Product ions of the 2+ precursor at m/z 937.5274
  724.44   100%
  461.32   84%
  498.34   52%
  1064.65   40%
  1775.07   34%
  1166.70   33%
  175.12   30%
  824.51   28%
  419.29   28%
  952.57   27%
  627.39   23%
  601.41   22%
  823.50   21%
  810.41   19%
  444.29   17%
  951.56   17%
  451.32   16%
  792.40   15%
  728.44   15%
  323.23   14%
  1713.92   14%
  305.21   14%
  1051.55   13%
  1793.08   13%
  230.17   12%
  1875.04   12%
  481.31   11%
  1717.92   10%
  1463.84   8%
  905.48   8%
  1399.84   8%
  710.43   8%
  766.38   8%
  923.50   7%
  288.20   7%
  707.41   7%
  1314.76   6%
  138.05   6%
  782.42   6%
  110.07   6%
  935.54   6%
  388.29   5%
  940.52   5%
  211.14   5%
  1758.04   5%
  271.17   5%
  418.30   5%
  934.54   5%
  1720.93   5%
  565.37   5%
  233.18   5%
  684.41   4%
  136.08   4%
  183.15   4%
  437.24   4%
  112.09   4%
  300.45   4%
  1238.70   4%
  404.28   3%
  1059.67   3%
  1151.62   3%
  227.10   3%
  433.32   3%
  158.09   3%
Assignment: (tmtpro)-RPC(triox)TIQVPEPILR
Match confidence: 85%
Other contenders: -
Mods: a TMTpro tag on the N-terminus and trioxidation on C3
Calculated monoisotopic mass: 1873.0416 Da
Error: -0.7 ppm
Share of listed intensity explained: 53%
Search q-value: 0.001
Species: Homo sapiens
Measured neutral mass: 1873.040 Da
Labelled peaks: imm(R-NH3) = 112.09; y1-NH3 = 158.09; y1 = 175.12; internal PI-CO = 183.15; internal PI = 211.14; internal PE = 227.10; y2-NH3 = 271.17; y2 = 288.20; whole tag = 305.21; a1 = 433.32; internal PEPI = 437.24; b1 = 461.32; y4-NH3 = 481.31; y4 = 498.34; y6-NH3 = 707.41; y6 = 724.44; a4 = 782.42; b4-H2O = 792.40; b4 = 810.41; y7 = 823.50; b5-H2O = 905.48; b5 = 923.50; y8-NH3 = 934.54; y8-NH3 isotope = 935.54; y8 = 951.56; b6 = 1051.55; y9 = 1064.65

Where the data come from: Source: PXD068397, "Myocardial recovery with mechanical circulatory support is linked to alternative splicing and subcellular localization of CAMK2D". The biological material was derived from Homo sapiens. The digesting enzyme was trypsin. For these measurements the instrument was Q Exactive HF-X. Where isotope peaks gave a fragment's charge, it was converted to its singly charged m/z.